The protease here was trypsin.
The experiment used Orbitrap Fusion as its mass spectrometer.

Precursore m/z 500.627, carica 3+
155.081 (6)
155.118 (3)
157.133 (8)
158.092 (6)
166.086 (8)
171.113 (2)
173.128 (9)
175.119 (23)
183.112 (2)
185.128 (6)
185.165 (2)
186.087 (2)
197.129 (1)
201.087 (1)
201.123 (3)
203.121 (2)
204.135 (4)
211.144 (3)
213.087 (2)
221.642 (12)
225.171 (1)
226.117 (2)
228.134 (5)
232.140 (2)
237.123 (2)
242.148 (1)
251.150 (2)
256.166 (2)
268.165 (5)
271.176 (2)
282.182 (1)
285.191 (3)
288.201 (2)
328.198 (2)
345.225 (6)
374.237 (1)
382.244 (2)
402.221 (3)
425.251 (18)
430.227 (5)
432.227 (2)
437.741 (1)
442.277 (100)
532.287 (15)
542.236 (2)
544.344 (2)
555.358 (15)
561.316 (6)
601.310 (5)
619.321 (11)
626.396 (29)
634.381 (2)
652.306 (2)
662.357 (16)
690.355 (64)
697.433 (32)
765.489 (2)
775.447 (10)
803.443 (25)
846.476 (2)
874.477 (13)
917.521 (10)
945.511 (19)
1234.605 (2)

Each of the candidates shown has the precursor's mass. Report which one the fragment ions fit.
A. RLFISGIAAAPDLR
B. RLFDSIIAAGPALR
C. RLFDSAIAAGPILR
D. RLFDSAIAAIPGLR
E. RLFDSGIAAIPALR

The peptide is RLFDSAIAAIPGLR (D). Matched b and y ions by option: 2 for A, 5 for B, 13 for C, 16 for D and 5 for E.

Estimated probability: 99%
Labelled peaks:
155.081 int. PG
157.133 int. AI-CO
158.092 y_1-NH3
171.113 int. GL
175.119 y_1
185.128 int. AI
211.144 int. IP
221.642 y_4++
256.166 int. AIA
268.165 int. IPG
271.176 y_2-NH3
282.182 int. AIP
288.201 y_2
328.198 y_3-NH3
345.225 y_3
402.221 b_7++
425.251 y_4-NH3
437.741 b_8++
442.277 y_4
532.287 b_4
555.358 y_5
601.310 b_5-H2O
619.321 b_5
626.396 y_6
662.357 a_6
690.355 b_6
697.433 y_7
775.447 a_7
803.443 b_7
846.476 a_8
874.477 b_8
917.521 a_9
945.511 b_9